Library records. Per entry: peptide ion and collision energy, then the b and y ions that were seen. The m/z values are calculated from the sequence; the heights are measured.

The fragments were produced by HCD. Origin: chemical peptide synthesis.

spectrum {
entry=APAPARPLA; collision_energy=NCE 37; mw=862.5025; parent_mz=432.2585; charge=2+
      M/Z    Height       ion
   169.10       488        b2
   240.13        68        b3
   300.19        59        y3
   312.70       228      y6++
   456.29        43        y4
   527.33       137        y5
   624.38       999        y6
   695.42       485        y7
   792.47        57        y8
}

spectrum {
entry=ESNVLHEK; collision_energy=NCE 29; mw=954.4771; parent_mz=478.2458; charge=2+
      M/Z    Height       ion
   147.11       205        y1
   217.08       103        b2
   276.16       257        y2
   313.19        27      y5++
   331.12        95        b3
   370.21        88      y6++
   413.21       473        y3
   413.72       200      y7++
   430.19        25        b4
   526.30       999        y4
   625.37       276        y5
   680.34        28        b6
   739.41       312        y6
   809.38        79        b7
   826.44       176        y7
}

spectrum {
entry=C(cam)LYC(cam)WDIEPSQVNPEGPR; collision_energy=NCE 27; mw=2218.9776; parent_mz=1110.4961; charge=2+
      M/Z    Height       ion
   175.12         6        y1
   272.17        23        y2
   274.12       195        b2
   329.19       119        y3
   437.19       187        b3
   458.24         8        y4
   540.78         8     y10++
   555.29       236        y5
   597.22        93        b4
   669.33       178        y6
   768.40        62        y7
   783.30        37        b5
   896.46        24        y8
   898.32       115        b6
  1011.41        54        b7
  1080.54       999       y10
  1140.45        60        b8
  1209.59       429       y11
  1322.67       152       y12
  1437.70       219       y13
  1623.78       114       y14
  1665.70         6       b13
  1783.81        74       y15
  1946.87        25       y16
}

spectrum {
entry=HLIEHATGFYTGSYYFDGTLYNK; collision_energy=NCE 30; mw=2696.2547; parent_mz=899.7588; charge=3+
      M/Z    Height       ion
   147.11       350        y1
   251.15       407        b2
   261.16       579        y2
   315.67       416      b5++
   351.19       140      b6++
   424.22       482        y3
   430.22       999      b8++
   493.28       206        b4
   503.76       840      b9++
   537.30       155        y4
   585.29       206     b10++
   630.34       184        b5
   635.81       345     b11++
   642.30       117     y10++
   664.33       414     b12++
   695.37       773        y6
   701.37       146        b6
   707.84       148     b13++
   802.42       138        b7
   810.40       591        y7
   859.44       362        b8
   957.47       900        y8
  1006.51       516        b9
  1120.53       772        y9
  1270.62       129       b11
  1283.59       163       y10
  1327.64       145       b12
  1427.65       166       y12
}

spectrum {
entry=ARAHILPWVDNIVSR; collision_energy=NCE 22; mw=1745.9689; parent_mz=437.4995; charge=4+
      M/Z    Height       ion
   175.12        36        y1
   181.11        27      y3++
   237.66        28      y4++
   262.15       363        y2
   275.17        29      b5++
   294.68        14      y5++
   315.85        36     b8+++
   331.71        82      b6++
   348.87         5     b9+++
   361.22       999        y3
   380.23        99      b7++
   387.22        25    b10+++
   436.24        27        b4
   462.93         6    b12+++
   473.27       344      b8++
   474.30       132        y4
   522.81       220      b9++
   549.33        58        b5
   580.32       385     b10++
   588.35       121        y5
   637.34       759     b11++
   662.41       337        b6
   693.89        42     b12++
   703.37        83        y6
   945.54        26        b8
  1159.64         6       b10
}

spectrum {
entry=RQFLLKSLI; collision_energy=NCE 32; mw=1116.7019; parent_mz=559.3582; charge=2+
      M/Z    Height       ion
   132.10        71        y1
   245.19       182        y2
   273.16        20      b4++
   285.17        38        b2
   332.22        30        y3
   393.75        22      b6++
   432.24       106        b3
   437.27       649      b7++
   460.31        95        y4
   493.81       337      b8++
   545.32       358        b4
   573.40        20        y5
   658.40       999        b5
   786.50       784        b6
   873.53       201        b7
   986.61        34        b8
}